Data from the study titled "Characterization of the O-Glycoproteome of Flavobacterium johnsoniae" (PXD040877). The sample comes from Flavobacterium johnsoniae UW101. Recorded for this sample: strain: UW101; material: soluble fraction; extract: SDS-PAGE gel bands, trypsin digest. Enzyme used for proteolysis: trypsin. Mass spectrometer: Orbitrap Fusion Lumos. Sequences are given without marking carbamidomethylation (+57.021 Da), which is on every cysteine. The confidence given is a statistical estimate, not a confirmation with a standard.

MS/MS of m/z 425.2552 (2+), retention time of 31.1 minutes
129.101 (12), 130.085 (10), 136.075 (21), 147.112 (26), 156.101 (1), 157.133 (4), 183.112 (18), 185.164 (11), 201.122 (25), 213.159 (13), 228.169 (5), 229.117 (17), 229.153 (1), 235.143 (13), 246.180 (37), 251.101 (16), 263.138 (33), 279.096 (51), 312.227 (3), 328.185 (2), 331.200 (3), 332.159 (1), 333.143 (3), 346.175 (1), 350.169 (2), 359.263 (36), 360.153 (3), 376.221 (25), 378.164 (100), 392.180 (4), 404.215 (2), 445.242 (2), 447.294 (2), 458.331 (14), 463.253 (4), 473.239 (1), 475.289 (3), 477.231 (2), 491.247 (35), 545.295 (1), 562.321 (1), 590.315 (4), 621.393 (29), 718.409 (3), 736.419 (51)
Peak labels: DYV internal (378.164); y6 (736.419); DY internal (279.096); y2 (246.180); y3 (359.263); b4 (491.247); YV internal (263.138); y5 (621.393); y1 (147.112); a2 (201.122); YVL internal (376.221); immonium Y (136.075); b2 (229.117); DY-CO internal (251.101); y4 (458.331); VL internal (213.159); YV-CO internal (235.143); y1-H2O (129.101); VL-CO internal (185.164); y1-NH3 (130.085); y2-H2O (228.169); b3 (392.180); a4 (463.253); y6-H2O (718.409); YVLV internal (475.289); VLV internal (312.227); b4-H2O (473.239); y2-NH3 (229.153)
Likeliest peptide: IDYVLVK (tentative, 50%) / LDYVIVK (tentative, 50%)
Measured neutral mass: 848.496 Da